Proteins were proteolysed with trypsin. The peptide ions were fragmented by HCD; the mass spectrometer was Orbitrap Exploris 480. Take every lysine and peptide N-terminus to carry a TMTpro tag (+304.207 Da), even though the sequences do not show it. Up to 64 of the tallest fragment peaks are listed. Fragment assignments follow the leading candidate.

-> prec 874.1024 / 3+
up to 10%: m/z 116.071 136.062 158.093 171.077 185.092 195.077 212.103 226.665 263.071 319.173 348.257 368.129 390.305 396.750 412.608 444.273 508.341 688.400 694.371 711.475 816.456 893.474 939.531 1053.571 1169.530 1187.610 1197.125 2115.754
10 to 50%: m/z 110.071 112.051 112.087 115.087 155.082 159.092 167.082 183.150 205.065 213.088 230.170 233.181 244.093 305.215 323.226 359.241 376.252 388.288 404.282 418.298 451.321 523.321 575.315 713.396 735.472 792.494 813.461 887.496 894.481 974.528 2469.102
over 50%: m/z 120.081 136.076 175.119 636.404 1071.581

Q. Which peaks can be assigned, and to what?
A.
ion	m/z
y1 +R	175.119
y3 +AL	359.241
y5 +SE	575.315
y6 +I	688.400
y7 +Q	816.456
y8 +A	887.496
y9 +S	974.528
y10 +P	1071.581
b1 +A	376.252
b2 +F	523.321
b3 +L	636.404
b4 +V	735.472
b5 +G	792.494
b6 +M(+15.99)	939.531
y1-17	158.093
y10-18	1053.571
a1	348.257
internal PS-18	167.082
internal PS	185.092
internal GM(+15.99)	205.065
internal DP	213.088
internal M(+15.99)D	263.071
internal GM(+15.99)Y	368.129
R-17 immonium	112.087
F immonium	120.081
Y immonium	136.076
tag ion	305.215

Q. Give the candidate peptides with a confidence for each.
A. {"AFLVGM(+15.99)YGQM(+15.99)DPSAQISEALR": "99%"}

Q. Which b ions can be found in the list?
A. b1, b2, b3, b4, b5 and b6.

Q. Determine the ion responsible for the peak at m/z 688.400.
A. The peak at m/z 688.400 is y6: the last 6 residues (ISEALR), charge 1+.

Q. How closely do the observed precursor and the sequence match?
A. Calc. m/z 874.1072, error -5.5 ppm.

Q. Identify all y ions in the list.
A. y1, y3, y5, y6, y7, y8, y9 and y10.